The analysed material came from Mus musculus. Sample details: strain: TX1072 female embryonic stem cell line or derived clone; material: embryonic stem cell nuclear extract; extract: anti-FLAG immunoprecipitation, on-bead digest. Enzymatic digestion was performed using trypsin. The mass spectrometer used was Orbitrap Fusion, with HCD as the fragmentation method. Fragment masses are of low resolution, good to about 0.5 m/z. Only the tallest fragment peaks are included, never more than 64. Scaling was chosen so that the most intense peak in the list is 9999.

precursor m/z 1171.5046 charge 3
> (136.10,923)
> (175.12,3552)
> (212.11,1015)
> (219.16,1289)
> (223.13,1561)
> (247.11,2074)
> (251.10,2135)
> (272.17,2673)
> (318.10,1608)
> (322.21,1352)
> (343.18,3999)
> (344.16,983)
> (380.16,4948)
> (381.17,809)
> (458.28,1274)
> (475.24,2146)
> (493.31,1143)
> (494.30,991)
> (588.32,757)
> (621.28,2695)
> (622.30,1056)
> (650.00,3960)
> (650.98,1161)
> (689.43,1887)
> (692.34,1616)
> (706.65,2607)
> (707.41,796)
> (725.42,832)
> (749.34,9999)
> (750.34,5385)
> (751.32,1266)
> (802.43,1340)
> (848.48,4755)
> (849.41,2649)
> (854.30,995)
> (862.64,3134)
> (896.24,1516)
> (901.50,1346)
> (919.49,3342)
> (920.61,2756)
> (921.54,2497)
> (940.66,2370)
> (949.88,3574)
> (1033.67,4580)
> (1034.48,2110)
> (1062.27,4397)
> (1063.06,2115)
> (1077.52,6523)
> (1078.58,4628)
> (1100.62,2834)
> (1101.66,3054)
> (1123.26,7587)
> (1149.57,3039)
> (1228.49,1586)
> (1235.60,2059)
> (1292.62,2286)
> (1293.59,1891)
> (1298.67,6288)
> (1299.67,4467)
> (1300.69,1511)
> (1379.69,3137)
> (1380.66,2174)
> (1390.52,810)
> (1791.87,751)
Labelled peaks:
136.10	immonium Y
175.12	y1
219.16	a2
247.11	b2
272.17	y2
318.10	b3
343.18	y3
458.28	y4
621.28	y5
622.30	y5 M+1
692.34	y6
725.42	b6
749.34	y7
750.34	y7 M+1
848.48	y8
849.41	y8 M+1
854.30	b7
901.50	y9-18
919.49	y9
940.66	y20-18^2
949.88	y20^2
1033.67	y22^2
1062.27	y23^2
1077.52	y11
1078.58	y11 M+1
1235.60	y13
1292.62	y14
1293.59	y14 M+1
1379.69	y15
1380.66	y15 M+1
1390.52	b11
Assignment: FVAYDEEEEDYGPAGPNSYSGSAGTAVGAYDAPR - very high, 99%
Molecular formula: C153H214N38O58
Precursor mass error: -1.3 ppm
Backbone bonds with an ion: 20 of 33
Species: Mus musculus
Observed mass: 3511.492 Da